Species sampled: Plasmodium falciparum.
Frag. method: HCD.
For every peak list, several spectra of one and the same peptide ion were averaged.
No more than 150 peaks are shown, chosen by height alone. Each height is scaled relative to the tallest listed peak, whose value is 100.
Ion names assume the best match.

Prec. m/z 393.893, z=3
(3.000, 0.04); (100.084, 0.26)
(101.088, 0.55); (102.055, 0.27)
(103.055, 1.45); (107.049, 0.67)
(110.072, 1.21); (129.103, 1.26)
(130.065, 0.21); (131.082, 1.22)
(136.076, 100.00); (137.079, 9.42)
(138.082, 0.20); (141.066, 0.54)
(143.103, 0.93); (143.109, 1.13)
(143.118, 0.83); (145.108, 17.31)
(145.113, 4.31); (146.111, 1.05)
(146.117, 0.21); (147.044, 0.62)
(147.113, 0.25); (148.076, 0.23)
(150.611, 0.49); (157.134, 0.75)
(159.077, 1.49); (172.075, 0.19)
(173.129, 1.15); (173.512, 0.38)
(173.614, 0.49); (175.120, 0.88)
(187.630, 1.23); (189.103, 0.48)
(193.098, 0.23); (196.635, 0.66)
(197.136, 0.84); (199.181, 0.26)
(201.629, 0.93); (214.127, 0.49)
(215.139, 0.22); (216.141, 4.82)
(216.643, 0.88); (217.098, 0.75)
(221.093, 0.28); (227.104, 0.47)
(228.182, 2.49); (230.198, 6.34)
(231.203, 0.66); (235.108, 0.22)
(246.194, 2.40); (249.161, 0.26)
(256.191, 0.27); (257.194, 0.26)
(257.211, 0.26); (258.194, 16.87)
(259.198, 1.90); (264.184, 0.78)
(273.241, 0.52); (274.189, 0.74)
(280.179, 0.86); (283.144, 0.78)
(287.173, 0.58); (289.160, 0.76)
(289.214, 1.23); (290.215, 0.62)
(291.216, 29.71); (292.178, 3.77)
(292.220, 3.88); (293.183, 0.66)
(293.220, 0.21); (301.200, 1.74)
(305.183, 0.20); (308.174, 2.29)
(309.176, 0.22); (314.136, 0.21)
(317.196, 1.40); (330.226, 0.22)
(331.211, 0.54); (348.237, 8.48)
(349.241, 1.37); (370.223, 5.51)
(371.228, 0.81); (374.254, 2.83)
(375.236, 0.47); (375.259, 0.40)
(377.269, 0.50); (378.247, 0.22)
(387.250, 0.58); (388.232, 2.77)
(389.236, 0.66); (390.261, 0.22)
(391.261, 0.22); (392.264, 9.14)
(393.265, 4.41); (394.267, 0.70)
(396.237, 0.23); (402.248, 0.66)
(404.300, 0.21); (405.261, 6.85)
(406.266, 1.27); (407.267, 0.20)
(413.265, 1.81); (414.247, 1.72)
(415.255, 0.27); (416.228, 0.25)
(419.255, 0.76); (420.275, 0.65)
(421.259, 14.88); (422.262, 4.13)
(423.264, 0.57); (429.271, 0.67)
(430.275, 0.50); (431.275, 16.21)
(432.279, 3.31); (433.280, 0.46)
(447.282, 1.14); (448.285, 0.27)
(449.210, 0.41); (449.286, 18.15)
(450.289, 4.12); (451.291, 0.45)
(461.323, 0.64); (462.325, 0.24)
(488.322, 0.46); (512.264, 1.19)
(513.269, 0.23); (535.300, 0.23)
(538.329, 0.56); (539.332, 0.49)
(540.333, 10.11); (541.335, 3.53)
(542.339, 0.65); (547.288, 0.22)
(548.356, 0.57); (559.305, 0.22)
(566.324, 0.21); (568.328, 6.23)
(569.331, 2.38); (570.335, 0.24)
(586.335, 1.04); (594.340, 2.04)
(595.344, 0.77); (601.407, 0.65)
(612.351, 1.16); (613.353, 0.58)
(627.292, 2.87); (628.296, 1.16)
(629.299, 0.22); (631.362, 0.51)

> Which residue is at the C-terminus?
That is lysine (K).

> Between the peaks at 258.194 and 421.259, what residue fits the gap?
The gap equals 163.065 and corresponds to tyrosine (Y), which has a residue mass of 163.063.

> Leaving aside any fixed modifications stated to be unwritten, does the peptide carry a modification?
Yes. To report: an iTRAQ 4-plex tag on the N-terminus and an iTRAQ 4-plex tag on K7.

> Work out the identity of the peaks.
291.22  y1 +K(itraq4)
392.26  y2 +T
196.64  y2^2+
449.29  y3 +G
612.35  y4 +Y
258.19  b1 +(itraq4)-L
421.26  b2 +Y
568.33  b3 +F
274.19  y1-NH3
374.25  y2-H2O
375.24  y2-NH3
187.63  y2-H2O^2+
431.28  y3-H2O
216.14  y3-H2O^2+
594.34  y4-H2O
230.20  a1
540.33  a3
131.08  int. GT-CO
141.07  int. GT-H2O
159.08  int. GT
193.10  int. YG-CO
221.09  int. YG
136.08  imm(Y)
145.11  intact tag
137.08  imm(Y) isotope
138.08  imm(Y) 2nd isotope
146.11  intact tag isotope
147.11  intact tag 2nd isotope
216.64  y3-H2O^2+ isotope
231.20  a1 isotope
259.20  b1 isotope
292.22  y1 isotope
293.22  y1 2nd isotope
375.26  y2-H2O isotope
393.27  y2 isotope
394.27  y2 2nd isotope
422.26  b2 isotope
423.26  b2 2nd isotope
432.28  y3-H2O isotope
433.28  y3-H2O 2nd isotope
450.29  y3 isotope
451.29  y3 2nd isotope
541.34  a3 isotope
542.34  a3 2nd isotope
569.33  b3 isotope
570.34  b3 2nd isotope
595.34  y4-H2O isotope
613.35  y4 isotope

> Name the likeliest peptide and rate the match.
(itraq4)-LYFYGTK(itraq4), confident

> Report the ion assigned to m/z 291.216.
The peak at m/z 291.216 is the ion y1, which here means the last residue (K), charge 1+.

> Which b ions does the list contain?
b1, b2 and b3.

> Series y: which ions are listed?
y1, y2, y3 and y4.